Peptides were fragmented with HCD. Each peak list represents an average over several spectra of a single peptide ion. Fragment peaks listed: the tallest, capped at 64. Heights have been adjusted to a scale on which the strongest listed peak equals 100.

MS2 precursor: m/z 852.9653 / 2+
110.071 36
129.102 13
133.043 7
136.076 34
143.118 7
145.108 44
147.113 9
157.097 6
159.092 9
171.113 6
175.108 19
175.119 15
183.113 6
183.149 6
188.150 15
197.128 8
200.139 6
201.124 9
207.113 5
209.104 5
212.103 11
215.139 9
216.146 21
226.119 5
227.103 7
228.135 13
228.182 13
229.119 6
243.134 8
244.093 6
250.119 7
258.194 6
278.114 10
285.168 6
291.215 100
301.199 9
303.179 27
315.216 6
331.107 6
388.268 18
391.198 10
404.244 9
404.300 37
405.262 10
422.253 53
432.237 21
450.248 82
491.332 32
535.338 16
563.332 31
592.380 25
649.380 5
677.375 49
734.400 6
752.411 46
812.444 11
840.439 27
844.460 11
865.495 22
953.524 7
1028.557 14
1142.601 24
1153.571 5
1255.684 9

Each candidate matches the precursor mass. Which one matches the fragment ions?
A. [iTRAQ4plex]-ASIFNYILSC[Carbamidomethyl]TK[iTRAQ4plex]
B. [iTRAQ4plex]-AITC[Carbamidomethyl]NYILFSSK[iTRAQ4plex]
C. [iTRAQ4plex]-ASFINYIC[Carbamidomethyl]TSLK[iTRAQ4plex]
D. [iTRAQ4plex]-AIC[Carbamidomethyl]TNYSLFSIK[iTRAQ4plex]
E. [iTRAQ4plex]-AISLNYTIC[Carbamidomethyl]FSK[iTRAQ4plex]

Pick C, [iTRAQ4plex]-ASFINYIC[Carbamidomethyl]TSLK[iTRAQ4plex]. Matching the b and y ions to the spectrum gives 11 for A, 2 for B, 16 for C, 4 for D and 3 for E.

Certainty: 99%
Fragment assignments:
y1 291.215
b3 450.248
a3 422.253
b5 677.375
y5 752.411
cleaved tag 145.108
y2 404.300
imm. Y 136.076
y3 491.332
b4 563.332
b2 303.179
b6 840.439
y4 592.380
y8 1142.601
y6 865.495
b3-H2O 432.237
b1 216.146
a4 535.338
a1 188.150
y7 1028.557
int IN 228.135
p-NH3++ 844.460
a6 812.444
int INY 391.198
int NY 278.114
int SL 201.124
y9 1255.684
b7 953.524
imm. C(cam) 133.043
int NY-CO 250.119
y5-H2O 734.400
int IN-CO 200.139
b2-H2O 285.168
int SL-H2O 183.113
a5 649.380